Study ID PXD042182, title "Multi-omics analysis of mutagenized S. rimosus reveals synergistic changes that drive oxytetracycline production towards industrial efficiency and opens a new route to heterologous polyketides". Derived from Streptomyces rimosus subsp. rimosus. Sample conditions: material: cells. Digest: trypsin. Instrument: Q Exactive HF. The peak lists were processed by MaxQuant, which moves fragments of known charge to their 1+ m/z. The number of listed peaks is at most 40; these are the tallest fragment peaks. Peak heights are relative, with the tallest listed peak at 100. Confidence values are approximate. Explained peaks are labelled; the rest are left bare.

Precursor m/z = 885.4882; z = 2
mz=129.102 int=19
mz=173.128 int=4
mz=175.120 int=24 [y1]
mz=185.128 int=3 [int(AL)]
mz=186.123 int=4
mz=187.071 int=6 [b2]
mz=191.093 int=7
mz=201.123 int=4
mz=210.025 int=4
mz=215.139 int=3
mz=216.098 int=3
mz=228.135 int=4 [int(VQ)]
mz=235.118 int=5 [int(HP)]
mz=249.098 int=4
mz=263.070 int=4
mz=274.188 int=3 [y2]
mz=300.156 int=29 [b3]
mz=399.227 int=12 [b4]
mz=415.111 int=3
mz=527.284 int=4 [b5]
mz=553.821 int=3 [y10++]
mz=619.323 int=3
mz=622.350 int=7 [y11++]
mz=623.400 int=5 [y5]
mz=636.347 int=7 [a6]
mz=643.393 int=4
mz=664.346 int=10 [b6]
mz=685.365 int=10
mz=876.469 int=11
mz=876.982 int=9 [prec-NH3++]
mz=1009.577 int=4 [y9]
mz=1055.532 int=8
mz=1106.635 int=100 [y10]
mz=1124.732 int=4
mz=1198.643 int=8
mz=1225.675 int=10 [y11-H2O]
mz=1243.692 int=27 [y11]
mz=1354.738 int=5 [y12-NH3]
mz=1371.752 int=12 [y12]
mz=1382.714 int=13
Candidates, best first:
1. DALVQHPSGLEHLVVR (confidence 99%)
PTMs: none
Elemental formula: C78H128N24O23
Theoretical neutral mass: 1768.9584 Da
Bonds covered: 9 of 15
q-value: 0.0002
Taxon: Streptomyces rimosus
Stretches of unproven order: D1-A2, S8-E11, H12-V14